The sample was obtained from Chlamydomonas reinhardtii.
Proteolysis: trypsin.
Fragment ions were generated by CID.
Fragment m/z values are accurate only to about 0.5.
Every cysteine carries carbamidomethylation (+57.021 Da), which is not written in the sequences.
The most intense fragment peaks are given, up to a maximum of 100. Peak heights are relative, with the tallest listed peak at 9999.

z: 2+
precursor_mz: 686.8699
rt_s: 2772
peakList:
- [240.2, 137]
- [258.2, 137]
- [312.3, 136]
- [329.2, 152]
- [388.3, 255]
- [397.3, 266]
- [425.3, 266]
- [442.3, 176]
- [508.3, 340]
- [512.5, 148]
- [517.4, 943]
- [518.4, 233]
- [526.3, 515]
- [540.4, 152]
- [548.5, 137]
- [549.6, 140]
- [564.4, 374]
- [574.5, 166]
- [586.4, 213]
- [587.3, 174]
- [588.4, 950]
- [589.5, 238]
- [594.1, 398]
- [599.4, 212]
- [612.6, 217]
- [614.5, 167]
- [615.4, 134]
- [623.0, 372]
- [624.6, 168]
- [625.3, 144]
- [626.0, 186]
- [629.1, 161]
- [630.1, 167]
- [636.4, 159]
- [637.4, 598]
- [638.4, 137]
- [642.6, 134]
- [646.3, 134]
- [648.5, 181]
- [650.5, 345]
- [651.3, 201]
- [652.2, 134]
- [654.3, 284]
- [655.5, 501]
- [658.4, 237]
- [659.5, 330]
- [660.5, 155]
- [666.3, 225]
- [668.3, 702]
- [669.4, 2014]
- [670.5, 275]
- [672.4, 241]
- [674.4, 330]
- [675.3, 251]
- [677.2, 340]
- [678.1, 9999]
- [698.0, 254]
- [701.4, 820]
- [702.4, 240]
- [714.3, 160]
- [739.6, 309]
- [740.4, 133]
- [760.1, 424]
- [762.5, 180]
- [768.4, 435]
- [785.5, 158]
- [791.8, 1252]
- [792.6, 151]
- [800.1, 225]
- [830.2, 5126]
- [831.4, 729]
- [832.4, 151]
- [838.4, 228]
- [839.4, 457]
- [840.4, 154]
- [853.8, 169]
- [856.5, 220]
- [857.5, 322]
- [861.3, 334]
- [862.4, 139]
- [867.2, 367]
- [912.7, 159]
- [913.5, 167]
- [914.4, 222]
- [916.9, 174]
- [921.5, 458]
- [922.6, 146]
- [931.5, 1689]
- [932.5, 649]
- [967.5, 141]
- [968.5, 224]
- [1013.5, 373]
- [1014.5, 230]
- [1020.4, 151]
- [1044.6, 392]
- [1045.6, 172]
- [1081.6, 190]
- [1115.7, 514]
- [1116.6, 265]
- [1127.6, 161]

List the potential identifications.
  QEALTELAELQK (prob. 99%)

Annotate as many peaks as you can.
y3 (388.3), y4 (517.4), y5 (588.4), y6 (701.4), y8 (931.5), y9 (1044.6), y10 (1115.7), b6 (672.4), b8 (856.5), b4-NH3 (425.3), b5-NH3 (526.3), b6-H2O (654.3), b7-NH3 (768.4), b8-H2O (838.4), b8-NH3 (839.4), b9-NH3 (968.5), precursor-H2O++ (678.1), y4 M+1 (518.4), y5 M+1 (589.5), y6 M+1 (702.4), b8-NH3 M+1 (840.4), y8 M+1 (932.5), y9 M+1 (1045.6), y10 M+1 (1116.6)

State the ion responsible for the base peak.
The identity of the m/z 678.1 peak is precursor-H2O++: the whole peptide after loss of water.